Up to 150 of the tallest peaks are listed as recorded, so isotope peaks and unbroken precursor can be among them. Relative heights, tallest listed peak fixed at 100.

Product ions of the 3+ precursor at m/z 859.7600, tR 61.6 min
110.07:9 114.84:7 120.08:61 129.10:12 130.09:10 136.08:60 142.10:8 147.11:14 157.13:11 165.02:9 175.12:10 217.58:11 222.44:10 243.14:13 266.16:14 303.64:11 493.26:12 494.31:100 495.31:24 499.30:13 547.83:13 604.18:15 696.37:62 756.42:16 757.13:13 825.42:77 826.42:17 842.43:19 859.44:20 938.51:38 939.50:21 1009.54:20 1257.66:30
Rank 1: FSLLSQHDISFYEALESDPLHK with an M+1 precursor (low) or FSLLSQ[Deamidated]HDISFYEALESDPLHK (very low)
Precursor neutral mass: 2576.258 Da (M+1 peak)
Ions assigned (top candidate): 110.07 is H immonium; 120.08 is F immonium; 129.10 is y1-H2O; 130.09 is y1-NH3; 136.08 is Y immonium; 147.11 is y1; 243.14 is internal-LE; 266.16 is y2-H2O; 494.31 is y4; 495.31 is y4 13C; 696.37 is y6; 825.42 is y7; 826.42 is y7 13C; 1009.54 is y9

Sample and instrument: The origin of the sample is Homo sapiens. Protease: trypsin. Tandem mass spectra were obtained by HCD.